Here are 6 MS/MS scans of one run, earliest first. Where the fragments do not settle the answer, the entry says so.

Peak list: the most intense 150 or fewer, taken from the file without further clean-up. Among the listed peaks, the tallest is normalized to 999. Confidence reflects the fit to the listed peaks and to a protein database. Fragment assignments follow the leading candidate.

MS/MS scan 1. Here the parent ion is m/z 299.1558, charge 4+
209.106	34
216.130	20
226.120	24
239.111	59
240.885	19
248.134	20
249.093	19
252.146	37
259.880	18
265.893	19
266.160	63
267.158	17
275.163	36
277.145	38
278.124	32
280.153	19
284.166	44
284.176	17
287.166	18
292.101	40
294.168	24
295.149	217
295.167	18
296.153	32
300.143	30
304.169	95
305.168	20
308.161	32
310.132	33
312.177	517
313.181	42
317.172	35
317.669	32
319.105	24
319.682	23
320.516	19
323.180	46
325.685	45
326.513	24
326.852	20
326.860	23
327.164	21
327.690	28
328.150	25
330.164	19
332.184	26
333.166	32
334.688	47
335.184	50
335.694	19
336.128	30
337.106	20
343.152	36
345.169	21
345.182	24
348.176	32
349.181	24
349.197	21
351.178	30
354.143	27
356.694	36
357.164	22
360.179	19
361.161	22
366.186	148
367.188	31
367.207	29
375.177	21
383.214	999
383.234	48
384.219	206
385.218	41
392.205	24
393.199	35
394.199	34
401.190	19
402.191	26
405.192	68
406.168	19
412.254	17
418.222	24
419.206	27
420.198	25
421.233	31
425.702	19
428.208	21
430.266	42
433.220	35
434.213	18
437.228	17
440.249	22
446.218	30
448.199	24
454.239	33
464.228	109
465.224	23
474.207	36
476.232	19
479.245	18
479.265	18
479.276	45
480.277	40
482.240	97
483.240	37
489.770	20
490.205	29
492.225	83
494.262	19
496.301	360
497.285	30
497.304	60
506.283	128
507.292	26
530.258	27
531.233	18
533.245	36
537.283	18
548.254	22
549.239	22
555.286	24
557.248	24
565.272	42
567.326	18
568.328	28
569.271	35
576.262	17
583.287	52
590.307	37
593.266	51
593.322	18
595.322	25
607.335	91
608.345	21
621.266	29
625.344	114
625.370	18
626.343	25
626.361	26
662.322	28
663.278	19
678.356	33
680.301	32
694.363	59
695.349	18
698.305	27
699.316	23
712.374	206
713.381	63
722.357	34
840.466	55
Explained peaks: 312.177 (y2+ +HR), 383.214 (y3+ +A), 496.301 (y4+ +I), 625.344 (y5+ +E), 712.374 (y6+ +S), 356.694 (y6++), 840.466 (y7+ +K), 326.513 (y8+++ +H), 354.143 (b3+ +DTH), 482.240 (b4+ +K), 569.271 (b5+ +S), 698.305 (b6+ +E), 294.168 (y2-H2O+), 295.149 (y2-NH3+), 366.186 (y3-NH3+), 479.276 (y4-NH3+), 607.335 (y5-H2O+), 304.169 (y5-H2O++), 694.363 (y6-H2O+), 695.349 (y6-NH3+), 348.176 (y6-NH3++), 336.128 (b3-H2O+), 464.228 (b4-H2O+), 680.301 (b6-H2O+), 454.239 (a4+), 209.106 (AH internal), 266.160 (HK internal), 330.164 (SEI internal), 349.197 (THK-H2O internal), 367.207 (THK internal), 296.153 (y2-NH3+ iso1), 313.181 (y2+ iso1), 367.188 (y3-NH3+ iso1), 384.219 (y3+ iso1), 483.240 (b4+ iso1), 497.304 (y4+ iso1), 626.343 (y5+ iso1), 713.381 (y6+ iso1)
Peptide: DTHKSEIAHR
Confidence: 0.99
Error: -0.7 ppm; Share of listed intensity explained: 56%; Bonds covered: 7 of 9; Organism: Bos taurus

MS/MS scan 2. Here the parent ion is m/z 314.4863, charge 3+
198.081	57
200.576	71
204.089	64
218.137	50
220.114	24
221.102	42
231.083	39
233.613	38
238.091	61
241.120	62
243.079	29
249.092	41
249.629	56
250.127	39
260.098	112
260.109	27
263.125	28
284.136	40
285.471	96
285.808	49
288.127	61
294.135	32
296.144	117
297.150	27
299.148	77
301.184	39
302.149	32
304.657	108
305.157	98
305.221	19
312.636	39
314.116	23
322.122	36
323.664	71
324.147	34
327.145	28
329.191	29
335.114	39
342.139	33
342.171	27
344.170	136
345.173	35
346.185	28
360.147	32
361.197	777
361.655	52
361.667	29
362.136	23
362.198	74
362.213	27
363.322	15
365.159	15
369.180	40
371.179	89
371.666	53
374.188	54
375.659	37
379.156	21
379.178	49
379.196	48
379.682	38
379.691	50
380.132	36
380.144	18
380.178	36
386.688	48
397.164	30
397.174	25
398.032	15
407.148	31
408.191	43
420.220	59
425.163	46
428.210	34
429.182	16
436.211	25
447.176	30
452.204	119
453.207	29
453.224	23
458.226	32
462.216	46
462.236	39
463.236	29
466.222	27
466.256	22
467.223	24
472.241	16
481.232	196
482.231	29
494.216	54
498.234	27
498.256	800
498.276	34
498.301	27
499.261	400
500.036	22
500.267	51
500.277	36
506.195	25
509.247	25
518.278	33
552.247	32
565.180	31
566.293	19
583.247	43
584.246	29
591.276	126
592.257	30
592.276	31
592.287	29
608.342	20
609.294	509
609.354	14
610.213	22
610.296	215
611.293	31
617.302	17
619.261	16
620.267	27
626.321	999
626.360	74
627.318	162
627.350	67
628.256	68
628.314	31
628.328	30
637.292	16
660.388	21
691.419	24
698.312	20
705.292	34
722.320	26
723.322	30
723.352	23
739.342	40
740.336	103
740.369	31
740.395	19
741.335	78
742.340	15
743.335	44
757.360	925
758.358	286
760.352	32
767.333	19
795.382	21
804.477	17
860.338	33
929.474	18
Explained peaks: 361.197 (y2+ +WR), 498.256 (y3+ +H), 249.629 (y3++), 626.321 (y4+ +Q), 757.360 (y5+ +M), 379.178 (y5++), 285.471 (y6+++ +P), 767.333 (b6+), 344.170 (y2-NH3+), 481.232 (y3-NH3+), 241.120 (y3-NH3++), 609.294 (y4-NH3+), 740.336 (y5-NH3+), 375.659 (b6-NH3++), 324.147 (HW internal), 397.164 (MQH internal), 452.204 (QHW internal), 494.216 (PMQH internal), 583.247 (MQHW internal), 285.808 (y6+++ iso1), 345.173 (y2-NH3+ iso1), 379.682 (y5++ iso1), 453.207 (QHW internal iso1), 482.231 (y3-NH3+ iso1), 499.261 (y3+ iso1), 500.267 (y3+ iso2), 584.246 (MQHW internal iso1), 610.296 (y4-NH3+ iso1), 741.335 (y5-NH3+ iso1), 742.340 (y5-NH3+ iso2), 758.358 (y5+ iso1)
Peptide: SPMQHWR
Confidence: 0.90
Error: +3.5 ppm; Share of listed intensity explained: 58%; Bonds covered: 6 of 6

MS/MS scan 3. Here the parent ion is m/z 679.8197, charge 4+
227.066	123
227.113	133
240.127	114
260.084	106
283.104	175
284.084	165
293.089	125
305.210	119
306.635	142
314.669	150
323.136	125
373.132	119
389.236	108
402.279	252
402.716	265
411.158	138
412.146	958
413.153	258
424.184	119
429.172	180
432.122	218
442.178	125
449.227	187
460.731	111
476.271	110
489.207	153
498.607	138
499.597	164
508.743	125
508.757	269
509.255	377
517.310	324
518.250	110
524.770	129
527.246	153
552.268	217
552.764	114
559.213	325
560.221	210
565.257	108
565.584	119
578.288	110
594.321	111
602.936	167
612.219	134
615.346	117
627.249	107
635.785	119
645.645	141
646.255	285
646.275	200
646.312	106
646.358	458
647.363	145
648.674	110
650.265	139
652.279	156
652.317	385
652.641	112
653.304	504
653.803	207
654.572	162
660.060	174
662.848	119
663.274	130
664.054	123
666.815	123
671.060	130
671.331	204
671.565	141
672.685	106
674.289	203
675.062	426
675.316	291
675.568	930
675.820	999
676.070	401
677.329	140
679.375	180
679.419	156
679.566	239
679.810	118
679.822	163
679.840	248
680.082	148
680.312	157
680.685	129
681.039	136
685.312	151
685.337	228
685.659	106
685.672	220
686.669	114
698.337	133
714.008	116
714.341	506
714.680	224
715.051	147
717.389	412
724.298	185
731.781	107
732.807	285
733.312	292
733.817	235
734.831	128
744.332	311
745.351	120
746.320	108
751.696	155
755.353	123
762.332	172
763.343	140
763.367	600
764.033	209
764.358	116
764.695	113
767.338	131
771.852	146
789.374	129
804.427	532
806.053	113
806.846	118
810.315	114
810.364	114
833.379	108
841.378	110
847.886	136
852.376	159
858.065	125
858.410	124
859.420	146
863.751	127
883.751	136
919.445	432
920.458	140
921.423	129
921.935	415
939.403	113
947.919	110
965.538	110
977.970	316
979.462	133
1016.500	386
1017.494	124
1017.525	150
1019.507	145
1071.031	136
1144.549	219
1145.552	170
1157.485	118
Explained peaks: 402.279 (y3+ +VRK), 517.310 (y4+ +D), 646.358 (y5+ +E), 717.389 (y6+ +A), 804.427 (y7+ +S), 402.716 (y7++), 919.445 (y8+ +D), 1016.500 (y9+ +P), 508.757 (y9++), 552.268 (y10++ +S), 653.304 (y12++ +DS), 733.312 (y13++ +C[+57.0215]), 489.207 (y13+++), 847.886 (y15++ +TK), 565.584 (y15+++), 921.423 (y16++ +F), 977.970 (y17++ +L), 652.317 (y17+++), 685.337 (y18+++ +V), 1071.031 (y19++ +S), 714.341 (y19+++), 1144.549 (y20++ +F), 763.367 (y20+++), 806.053 (y21+++ +Q), 429.172 (b4+), 663.274 (b6+ +FS), 762.332 (b7+ +V), 314.669 (y5-H2O++), 724.298 (y13-H2O++), 227.066 (b2-NH3+), 283.104 (b3-H2O+), 284.084 (b3-NH3+), 411.158 (b4-H2O+), 412.146 (b4-NH3+), 559.213 (b5-NH3+), 646.255 (b6-NH3+), 744.332 (b7-H2O+), 858.410 (b8-NH3+), 755.353 (b13-NH3++), 947.919 (b17-H2O++), 675.316 (precursor-H2O++++), 675.568 (precursor-NH3++++), 679.822 (precursor++++), 413.153 (b4-NH3+ iso1), 560.221 (b5-NH3+ iso1), 647.363 (y5+ iso1), 653.803 (y12++ iso1), 675.820 (precursor-NH3++++ iso1), 676.070 (precursor-NH3++++ iso2), 685.672 (y18+++ iso1), 714.680 (y19+++ iso1), 733.817 (y13++ iso1), 763.343 (b7+ iso1)
Peptide: QDGQFSVLFTKC[+57.0215]DSSPDSAEDVRK
Confidence: 0.99
Error: +1.9 ppm; Share of listed intensity explained: 52%; Bonds covered: 17 of 23; Organism: Bos taurus

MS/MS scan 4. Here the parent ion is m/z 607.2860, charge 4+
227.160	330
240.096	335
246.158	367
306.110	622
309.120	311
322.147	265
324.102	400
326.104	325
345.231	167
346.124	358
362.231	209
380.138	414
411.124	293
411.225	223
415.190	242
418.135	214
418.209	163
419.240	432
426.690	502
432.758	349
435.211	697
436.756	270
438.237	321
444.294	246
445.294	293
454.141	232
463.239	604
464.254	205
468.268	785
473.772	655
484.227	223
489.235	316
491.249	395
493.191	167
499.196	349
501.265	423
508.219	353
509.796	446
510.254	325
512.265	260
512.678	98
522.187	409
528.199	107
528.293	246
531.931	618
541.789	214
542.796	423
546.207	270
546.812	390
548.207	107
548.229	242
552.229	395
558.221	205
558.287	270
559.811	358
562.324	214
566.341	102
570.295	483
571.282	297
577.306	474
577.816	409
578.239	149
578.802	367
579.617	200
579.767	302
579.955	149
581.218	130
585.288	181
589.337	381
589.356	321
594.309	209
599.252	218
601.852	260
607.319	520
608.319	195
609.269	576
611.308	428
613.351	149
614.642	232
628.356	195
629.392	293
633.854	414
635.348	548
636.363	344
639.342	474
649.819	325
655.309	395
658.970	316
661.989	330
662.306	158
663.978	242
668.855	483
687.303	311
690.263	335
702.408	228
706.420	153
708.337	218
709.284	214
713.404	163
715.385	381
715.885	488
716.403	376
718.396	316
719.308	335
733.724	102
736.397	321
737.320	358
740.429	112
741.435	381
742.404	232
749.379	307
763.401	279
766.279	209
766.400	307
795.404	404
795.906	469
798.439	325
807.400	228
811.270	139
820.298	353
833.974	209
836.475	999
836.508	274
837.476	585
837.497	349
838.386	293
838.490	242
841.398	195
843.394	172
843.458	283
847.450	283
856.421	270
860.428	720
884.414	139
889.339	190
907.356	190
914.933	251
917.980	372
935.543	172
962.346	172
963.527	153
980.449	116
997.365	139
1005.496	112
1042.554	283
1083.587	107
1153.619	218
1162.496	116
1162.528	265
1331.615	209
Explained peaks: 246.158 (y2+ +AR), 345.231 (y3+ +V), 444.294 (y4+ +V), 836.475 (y8+), 935.543 (y9+ +V), 468.268 (y9++), 541.789 (y10++ +M[+15.9949]), 1153.619 (y11+ +A), 577.306 (y11++), 633.854 (y12++ +L), 715.385 (y13++ +Y), 795.404 (y14++ +C[+57.0215]), 1005.496 (y17++ +YQE), 997.365 (b8+), 509.796 (y10-CH4SO++), 601.852 (y12-CH4SO++), 763.401 (y14-CH4SO++), 914.933 (y16-H2O++), 690.263 (b6-H2O+), 820.298 (b7-NH3+), 715.885 (y13++ iso1), 795.906 (y14++ iso1), 837.476 (y8+ iso1)
Peptide: SVDDYQEC[+57.0215]YLAM[+15.9949]VPSHAVVAR
Confidence: 0.90
Error: +4.4 ppm; Share of listed intensity explained: 19%; Bonds covered: 11 of 20; Organism: Bos taurus

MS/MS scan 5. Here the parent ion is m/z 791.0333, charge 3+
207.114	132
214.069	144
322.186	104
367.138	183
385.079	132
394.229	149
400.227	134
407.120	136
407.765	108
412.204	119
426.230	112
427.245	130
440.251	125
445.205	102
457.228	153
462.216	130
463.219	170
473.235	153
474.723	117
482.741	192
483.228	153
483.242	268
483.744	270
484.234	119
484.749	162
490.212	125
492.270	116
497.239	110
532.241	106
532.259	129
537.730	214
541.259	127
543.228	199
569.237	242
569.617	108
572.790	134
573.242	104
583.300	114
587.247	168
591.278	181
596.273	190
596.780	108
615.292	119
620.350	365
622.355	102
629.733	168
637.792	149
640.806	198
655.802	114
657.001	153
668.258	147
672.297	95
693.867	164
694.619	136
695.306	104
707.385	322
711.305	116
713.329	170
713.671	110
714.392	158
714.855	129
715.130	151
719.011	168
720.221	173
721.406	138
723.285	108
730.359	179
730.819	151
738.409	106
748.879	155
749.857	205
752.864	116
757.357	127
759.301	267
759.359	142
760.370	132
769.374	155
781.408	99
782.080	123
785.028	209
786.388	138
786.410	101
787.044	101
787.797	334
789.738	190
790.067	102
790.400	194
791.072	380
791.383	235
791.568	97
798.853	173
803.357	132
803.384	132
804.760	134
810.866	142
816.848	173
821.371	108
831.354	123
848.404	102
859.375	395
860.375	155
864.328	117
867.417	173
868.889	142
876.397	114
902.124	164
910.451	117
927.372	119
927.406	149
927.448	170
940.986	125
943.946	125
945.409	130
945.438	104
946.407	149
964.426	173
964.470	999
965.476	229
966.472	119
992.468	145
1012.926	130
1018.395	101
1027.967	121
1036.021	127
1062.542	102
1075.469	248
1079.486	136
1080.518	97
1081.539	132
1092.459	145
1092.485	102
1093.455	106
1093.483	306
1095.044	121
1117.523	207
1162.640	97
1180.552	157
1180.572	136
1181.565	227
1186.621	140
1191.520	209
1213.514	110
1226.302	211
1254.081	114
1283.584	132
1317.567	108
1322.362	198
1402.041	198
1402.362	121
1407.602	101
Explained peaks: 322.186 (y2+ +FR), 620.350 (y5+ +LNA), 707.385 (y6+ +S), 867.417 (y7+ +C[+57.0215]), 964.470 (y8+ +P), 482.741 (y8++), 1079.486 (y9+ +D), 1180.552 (y10+ +T), 757.357 (y13++ +SFV), 587.247 (b5+), 759.301 (b7+ +GD), 945.409 (b9+ +VS), 1092.459 (b10+ +F), 1191.520 (b11+ +V), 1407.602 (b13+ +TD), 964.426 (y17-NH3++), 569.237 (b5-H2O+), 927.372 (b9-H2O+), 785.028 (precursor-H2O+++), 463.219 (FVTD internal), 543.228 (PLC[+57.0215]GD internal), 946.407 (b9+ iso1), 965.476 (y8+ iso1), 966.472 (y8+ iso2), 1093.455 (b10+ iso1), 1181.565 (y10+ iso1)
Peptide: ESPLC[+57.0215]GDVSFVTDPC[+57.0215]SLNAFR
Confidence: 0.99
Error: +6.8 ppm; Share of listed intensity explained: 23%; Bonds covered: 12 of 20; Organism: Homo sapiens

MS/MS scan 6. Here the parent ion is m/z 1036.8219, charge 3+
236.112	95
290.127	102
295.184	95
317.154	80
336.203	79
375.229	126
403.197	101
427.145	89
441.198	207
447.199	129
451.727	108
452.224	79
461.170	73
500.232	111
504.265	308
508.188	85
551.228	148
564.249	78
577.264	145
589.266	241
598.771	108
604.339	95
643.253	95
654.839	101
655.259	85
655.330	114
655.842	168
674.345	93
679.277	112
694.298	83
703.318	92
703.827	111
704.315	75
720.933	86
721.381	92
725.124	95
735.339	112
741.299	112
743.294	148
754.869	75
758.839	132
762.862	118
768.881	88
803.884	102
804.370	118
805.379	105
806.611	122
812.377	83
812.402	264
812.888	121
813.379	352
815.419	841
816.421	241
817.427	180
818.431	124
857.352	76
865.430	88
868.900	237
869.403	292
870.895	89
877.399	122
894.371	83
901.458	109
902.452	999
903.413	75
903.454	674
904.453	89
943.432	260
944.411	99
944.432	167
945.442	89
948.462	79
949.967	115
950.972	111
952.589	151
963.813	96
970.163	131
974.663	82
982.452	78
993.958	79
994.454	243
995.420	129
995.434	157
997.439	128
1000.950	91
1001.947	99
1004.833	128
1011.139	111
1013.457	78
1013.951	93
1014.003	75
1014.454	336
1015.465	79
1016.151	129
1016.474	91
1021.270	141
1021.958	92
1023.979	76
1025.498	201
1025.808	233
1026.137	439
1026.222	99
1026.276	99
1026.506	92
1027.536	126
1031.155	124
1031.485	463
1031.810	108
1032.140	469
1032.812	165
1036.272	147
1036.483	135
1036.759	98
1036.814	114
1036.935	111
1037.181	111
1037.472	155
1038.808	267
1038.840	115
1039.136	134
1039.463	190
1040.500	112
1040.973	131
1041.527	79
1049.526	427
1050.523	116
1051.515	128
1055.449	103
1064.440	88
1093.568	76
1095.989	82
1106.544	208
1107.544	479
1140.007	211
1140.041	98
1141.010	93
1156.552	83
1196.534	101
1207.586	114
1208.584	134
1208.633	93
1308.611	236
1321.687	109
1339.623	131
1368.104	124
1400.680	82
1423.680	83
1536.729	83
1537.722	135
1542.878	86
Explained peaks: 375.229 (y3+ +DLK), 504.265 (y4+ +E), 815.419 (y7+ +PDV), 902.452 (y8+ +S), 451.727 (y8++), 1049.526 (y9+ +F), 1106.544 (y10+ +G), 1207.586 (y11+ +T), 1014.003 (y18++), 982.452 (y27+++), 577.264 (b5+), 995.420 (b9+), 1308.611 (b12+ +SIL), 1536.729 (b14+ +DI), 948.462 (y17-H2O++), 1064.440 (b10-H2O+), 1031.155 (precursor-NH3+++), 1036.814 (precursor+++), 441.198 (PDVE internal), 452.224 (y8++ iso1), 816.421 (y7+ iso1), 817.427 (y7+ iso2), 818.431 (y7+ iso3), 903.454 (y8+ iso1), 904.453 (y8+ iso2), 1050.523 (y9+ iso1), 1208.584 (y11+ iso1), 1537.722 (b14+ iso1)
Peptide: YLGDQDATMSILDISMM[+15.9949]TGFSPDVEDLK
Confidence: 0.55
Not ruled out: YLGDQDATMSILDISM[+15.9949]MTGFSPDVEDLK (confidence 0.35)
The site of the modification is ambiguous.
Organism: Bos taurus

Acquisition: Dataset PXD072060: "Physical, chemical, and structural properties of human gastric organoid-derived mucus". The study covers Homo sapiens and Sus scrofa domesticus. The study tests whether human gastric organoids grown as monolayers at the air-liquid interface produce mucus (bioengineered gastric mucus) resembling native gastric mucus. Proteomics compares bioengineered mucus with native gastric mucus samples and a porcine gastric mucus/mucin sample. Conditions of this sample: material: bioengineered gastric mucus (organoid air-liquid interface monolayer); strain: gastric organoid. Digest: trypsin. The experiment used Bruker Daltonics timsTOF series as its mass spectrometer.